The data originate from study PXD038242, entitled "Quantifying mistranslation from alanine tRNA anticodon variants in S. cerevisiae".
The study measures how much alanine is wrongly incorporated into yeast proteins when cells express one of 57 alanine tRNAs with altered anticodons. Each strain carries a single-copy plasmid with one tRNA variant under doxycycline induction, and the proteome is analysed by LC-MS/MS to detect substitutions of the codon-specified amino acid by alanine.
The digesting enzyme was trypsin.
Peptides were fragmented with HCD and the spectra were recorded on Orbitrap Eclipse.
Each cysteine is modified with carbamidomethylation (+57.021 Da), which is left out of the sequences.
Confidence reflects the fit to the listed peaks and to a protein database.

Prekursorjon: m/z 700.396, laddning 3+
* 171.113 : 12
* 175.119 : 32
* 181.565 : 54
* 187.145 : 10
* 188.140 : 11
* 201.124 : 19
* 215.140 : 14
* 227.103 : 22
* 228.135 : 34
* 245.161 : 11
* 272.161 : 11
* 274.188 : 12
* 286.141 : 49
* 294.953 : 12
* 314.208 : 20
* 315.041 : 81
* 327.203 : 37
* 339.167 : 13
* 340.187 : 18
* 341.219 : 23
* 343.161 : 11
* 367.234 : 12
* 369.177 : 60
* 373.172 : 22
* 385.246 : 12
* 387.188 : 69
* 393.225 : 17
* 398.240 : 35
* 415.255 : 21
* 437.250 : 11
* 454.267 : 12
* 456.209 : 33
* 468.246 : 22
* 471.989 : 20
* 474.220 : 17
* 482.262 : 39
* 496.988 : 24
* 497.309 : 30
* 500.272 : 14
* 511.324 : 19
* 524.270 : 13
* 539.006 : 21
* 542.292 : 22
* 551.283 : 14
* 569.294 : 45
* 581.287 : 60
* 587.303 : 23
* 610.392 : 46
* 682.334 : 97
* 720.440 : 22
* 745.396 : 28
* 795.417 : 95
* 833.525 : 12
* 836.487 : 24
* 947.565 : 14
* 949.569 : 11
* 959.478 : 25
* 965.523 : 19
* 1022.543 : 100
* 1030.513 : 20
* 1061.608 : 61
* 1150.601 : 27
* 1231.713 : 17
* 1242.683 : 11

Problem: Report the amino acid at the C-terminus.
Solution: Arginine, symbol R.

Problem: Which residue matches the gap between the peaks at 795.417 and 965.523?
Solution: The gap is 170.106, which matches lysine (K) with acetylation, residue mass 170.106.

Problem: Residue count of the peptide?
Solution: Peptide length = 19 residues.

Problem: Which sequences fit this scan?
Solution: AVGK[Acetyl]VLPELQGK[Acetyl]LTGMAFR (90%)

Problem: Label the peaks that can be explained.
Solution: 175.119 = y1, 393.225 = y3, 524.270 = y4, 581.287 = y5, 682.334 = y6, 795.417 = y7, 965.523 = y8, 1022.543 = y9, 1150.601 = y10, 745.396 = y13 2+, 171.113 = b2, 228.135 = b3, 398.240 = b4, 497.309 = b5, 610.392 = b6, 836.487 = b8, 949.569 = b9, 272.161 = int(LTG), 327.203 = int(VGK[Acetyl]), 340.187 = int(LPE), 341.219 = int(GK[Acetyl]L), 367.234 = int(K[Acetyl]LT-H2O), 385.246 = int(K[Acetyl]LT), 468.246 = int(PELQ)

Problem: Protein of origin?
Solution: Glyceraldehyde-3-phosphate dehydrogenase 1 (TDH1, P00360), residues 214 to 232; it is shared, with other genes numbering 2.

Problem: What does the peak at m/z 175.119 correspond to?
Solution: It is y1 at m/z 175.119: the last residue (R), charge 1+.

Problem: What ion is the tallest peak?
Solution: The signal at m/z 1022.543 is annotated y9: the last 9 residues (GKLTGMAFR), charge 1+.